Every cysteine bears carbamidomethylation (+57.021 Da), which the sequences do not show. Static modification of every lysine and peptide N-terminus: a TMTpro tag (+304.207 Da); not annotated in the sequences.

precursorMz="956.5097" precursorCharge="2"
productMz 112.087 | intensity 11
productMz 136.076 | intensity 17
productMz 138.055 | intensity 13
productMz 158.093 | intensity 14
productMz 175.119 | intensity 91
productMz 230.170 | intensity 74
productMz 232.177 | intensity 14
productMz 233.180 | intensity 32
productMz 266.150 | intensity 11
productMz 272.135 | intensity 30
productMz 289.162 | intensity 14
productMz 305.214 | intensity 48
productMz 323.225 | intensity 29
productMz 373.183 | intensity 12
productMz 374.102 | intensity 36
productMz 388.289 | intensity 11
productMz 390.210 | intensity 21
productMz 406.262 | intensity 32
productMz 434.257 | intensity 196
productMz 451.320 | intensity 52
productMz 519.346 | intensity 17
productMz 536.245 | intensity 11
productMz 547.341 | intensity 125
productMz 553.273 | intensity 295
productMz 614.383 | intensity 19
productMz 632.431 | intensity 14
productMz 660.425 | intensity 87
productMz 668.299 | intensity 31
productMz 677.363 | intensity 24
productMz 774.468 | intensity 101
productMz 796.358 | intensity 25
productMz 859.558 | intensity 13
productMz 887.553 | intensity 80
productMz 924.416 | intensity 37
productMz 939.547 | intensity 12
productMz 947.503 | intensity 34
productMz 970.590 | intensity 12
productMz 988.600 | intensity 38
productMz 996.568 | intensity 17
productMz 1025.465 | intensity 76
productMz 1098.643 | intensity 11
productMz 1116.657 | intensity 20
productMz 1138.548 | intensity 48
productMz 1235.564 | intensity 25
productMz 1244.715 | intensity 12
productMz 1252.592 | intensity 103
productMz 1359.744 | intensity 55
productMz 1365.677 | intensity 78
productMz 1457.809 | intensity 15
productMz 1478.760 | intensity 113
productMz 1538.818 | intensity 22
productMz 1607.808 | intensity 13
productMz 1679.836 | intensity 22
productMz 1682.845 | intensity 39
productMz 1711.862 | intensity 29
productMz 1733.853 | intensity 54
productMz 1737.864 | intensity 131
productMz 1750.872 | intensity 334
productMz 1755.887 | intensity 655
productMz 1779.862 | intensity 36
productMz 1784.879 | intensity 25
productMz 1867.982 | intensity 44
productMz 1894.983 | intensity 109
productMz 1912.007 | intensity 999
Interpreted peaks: imm. R-NH3 (112.09), imm. Y (136.08), y1-NH3 (158.09), y1 (175.12), y2-NH3 (272.14), y2 (289.16), whole tag (305.21), y3-NH3 (373.18), y3 (390.21), a1 (406.26), b1 (434.26), a2 (519.35), y4-NH3 (536.25), b2 (547.34), y4 (553.27), a3 (632.43), b3 (660.43), y5 (668.30), b4 (774.47), y6 (796.36), a5 (859.56), b5 (887.55), y7 (924.42), parent-H2O++ (947.50), b6-H2O (970.59), b6 (988.60), y8 (1025.47), b7-H2O (1098.64), b7 (1116.66), y9 (1138.55), y10-NH3 (1235.56), b8 (1244.72), y10 (1252.59), b9 (1359.74), y11 (1365.68), y12 (1478.76), parent (1912.01)
Peptide: ELLNLTQQDYTNR (99%)
PTMs: only the fixed ones; Elemental formula: C76[13C]7H135N21[15N]2O28; Mass error: +1.4 ppm; Matched intensity: 61%; Cleavages seen: 12 of 12; Protein's organism: Python bivittatus

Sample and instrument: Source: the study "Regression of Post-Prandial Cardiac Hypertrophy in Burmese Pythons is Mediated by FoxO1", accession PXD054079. Source species: Python bivittatus. Enzyme used for proteolysis: trypsin. Recorded on Q Exactive HF-X. Peaks come from MaxQuant's processed lists, in which most multiply charged fragments are given as 1+.